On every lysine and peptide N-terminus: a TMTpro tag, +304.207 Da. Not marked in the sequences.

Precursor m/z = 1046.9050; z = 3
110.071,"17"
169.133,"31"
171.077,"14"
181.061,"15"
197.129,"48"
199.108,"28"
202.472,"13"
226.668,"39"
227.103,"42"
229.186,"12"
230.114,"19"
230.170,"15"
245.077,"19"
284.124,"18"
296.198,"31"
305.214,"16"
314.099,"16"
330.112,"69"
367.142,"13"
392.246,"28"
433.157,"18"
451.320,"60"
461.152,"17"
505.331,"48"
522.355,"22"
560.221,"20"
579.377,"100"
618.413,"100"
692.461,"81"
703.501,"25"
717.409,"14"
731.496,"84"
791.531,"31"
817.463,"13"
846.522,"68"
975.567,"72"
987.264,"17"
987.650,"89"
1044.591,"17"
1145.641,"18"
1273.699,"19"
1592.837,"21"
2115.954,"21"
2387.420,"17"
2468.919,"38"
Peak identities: y1 +K = 451.320 | y2 +A = 522.355 | y3 +G = 579.377 | y4 +L = 692.461 | y5 +V = 791.531 | y7 +PV = 987.650 | b1 +S = 392.246 | b2 +I = 505.331 | b3 +L = 618.413 | b4 +I = 731.496 | b5 +D = 846.522 | b6 +E = 975.567 | b12 = 1592.837 | b7-H2O = 1044.591 | b8-H2O = 1145.641 | b9-H2O = 1273.699 | a4 = 703.501 | VP-CO internal = 169.133 | VP internal = 197.129 | EP-CO internal = 199.108 | EP internal = 227.103 | TQ internal = 230.114 | DE internal = 245.077 | VPV internal = 296.198 | PEC internal = 330.112 | DEST internal = 433.157 | PECM internal = 461.152 | PECMV internal = 560.221 | intact tag = 305.214
Leading candidate: SILIDESTQATEPECMVPVVLGAK
Match confidence: secure, 99%
Formula: C125[13C]14H234N28[15N]4O44S2
Monoisotopic mass: 3137.6849 Da
Error: +2.6 ppm
Bonds covered: 13 of 23
Protein match: Regulator of nonsense transcripts 1 (UPF1, Q92900)
Position in protein: 643-666
Observed mass: 3137.693 Da
Stretches of unproven order: S7-E12, P13-V17, P18-V19

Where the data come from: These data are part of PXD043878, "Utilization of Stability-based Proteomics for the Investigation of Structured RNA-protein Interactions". Source organism: Homo sapiens. Experimental condition: strain: LNCaP; material: nuclear lysate. Proteolysis: trypsin. Instrument and fragmentation method: Orbitrap Exploris 480, HCD.